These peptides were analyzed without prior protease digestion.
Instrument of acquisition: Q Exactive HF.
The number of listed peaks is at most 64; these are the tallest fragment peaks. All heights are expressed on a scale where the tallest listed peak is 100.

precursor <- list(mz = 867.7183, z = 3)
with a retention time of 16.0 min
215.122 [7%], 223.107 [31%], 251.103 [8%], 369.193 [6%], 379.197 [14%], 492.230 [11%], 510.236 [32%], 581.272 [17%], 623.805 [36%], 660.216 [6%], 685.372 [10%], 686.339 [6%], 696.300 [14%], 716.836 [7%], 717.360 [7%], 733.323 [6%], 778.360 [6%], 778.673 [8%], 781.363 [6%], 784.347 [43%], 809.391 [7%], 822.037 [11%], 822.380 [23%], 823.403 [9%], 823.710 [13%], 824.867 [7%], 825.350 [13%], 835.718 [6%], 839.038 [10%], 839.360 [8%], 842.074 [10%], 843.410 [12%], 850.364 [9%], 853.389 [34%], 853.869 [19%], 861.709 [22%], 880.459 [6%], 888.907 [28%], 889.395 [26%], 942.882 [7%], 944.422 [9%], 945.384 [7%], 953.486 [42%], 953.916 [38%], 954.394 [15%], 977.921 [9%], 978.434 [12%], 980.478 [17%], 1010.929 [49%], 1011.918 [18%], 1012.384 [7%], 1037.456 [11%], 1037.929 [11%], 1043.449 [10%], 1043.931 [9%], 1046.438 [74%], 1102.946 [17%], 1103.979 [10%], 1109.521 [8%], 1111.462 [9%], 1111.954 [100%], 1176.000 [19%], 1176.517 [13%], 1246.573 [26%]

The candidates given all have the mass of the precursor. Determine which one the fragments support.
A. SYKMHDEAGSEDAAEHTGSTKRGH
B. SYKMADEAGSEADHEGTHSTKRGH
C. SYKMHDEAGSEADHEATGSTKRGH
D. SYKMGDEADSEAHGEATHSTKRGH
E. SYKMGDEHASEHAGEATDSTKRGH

B: SYKMADEAGSEADHEGTHSTKRGH.

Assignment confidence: 99%
Peak identities:
223.107: a2
251.103: b2
369.193: y3
379.197: b3
492.230: b4-H2O
510.236: b4
581.272: b5
623.805: y11++
685.372: y6
696.300: b6
716.836: y13++
781.363: y14++
784.347: y22+++
824.867: y15++
825.350: b7
853.389: y16++
861.709: precursor-H2O+++
888.907: y17++
889.395: y17++ isotope
944.422: y18-H2O++
980.478: y9
1010.929: y19++
1037.456: y20-H2O++
1037.929: y20-NH3++
1043.931: b20-H2O++
1046.438: y20++
1102.946: y21-H2O++
1109.521: y10
1111.954: y21++
1176.000: y22++
1176.517: y22++ isotope
1246.573: y11